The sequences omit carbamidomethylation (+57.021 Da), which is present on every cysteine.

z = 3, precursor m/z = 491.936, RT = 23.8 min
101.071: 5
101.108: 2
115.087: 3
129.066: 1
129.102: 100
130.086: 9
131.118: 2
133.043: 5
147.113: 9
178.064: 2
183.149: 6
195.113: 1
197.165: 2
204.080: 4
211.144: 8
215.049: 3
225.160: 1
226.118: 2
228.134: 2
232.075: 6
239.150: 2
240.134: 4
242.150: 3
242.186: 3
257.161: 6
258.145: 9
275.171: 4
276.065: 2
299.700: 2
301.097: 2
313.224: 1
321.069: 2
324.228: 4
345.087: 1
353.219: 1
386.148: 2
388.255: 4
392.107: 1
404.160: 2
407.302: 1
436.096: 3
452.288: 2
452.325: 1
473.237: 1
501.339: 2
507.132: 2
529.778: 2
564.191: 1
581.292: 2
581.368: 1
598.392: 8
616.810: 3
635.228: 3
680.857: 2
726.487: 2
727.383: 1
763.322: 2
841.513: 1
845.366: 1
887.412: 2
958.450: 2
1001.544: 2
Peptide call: LKACCDKPLLQK
Posterior probability: 0.99
Molecular formula: C63H112N18O18S2; Theoretical neutral mass: 1472.7843 Da; Matched intensity: 73%; Cleavages seen: 11 of 11; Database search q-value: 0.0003; Precursor neutral mass: 1472.786 Da; Order not fixed by the main ion series: none
Peak identities: 101.071 (Imm-Q) | 101.108 (Imm-K) | 129.102 (y1-H2O) | 130.086 (y1-NH3) | 133.043 (Imm-C(cam)) | 147.113 (y1) | 225.160 (b2-NH3) | 242.186 (b2) | 257.161 (y2-H2O) | 258.145 (y2-NH3) | 275.171 (y2) | 299.700 (y5(2+)) | 313.224 (b3) | 324.228 (PLL internal) | 388.255 (y3) | 392.107 (ACC internal) | 404.160 (CDK internal) | 436.096 (CCD internal) | 452.288 (PLLQ internal) | 452.325 (KPLL internal) | 501.339 (y4) | 507.132 (ACCD internal) | 564.191 (CCDK internal) | 581.292 (y9(2+)) | 581.368 (y5-NH3) | 598.392 (y5) | 616.810 (y10(2+)) | 680.857 (y11(2+)) | 726.487 (y6) | 841.513 (y7) | 1001.544 (y8)

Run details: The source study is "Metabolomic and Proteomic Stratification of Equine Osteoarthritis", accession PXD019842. Source organism: Equus caballus. Experimental condition: material: synovial fluid; extract: native (no depletion). Protein cleavage by trypsin. Acquisition was done on Q Exactive.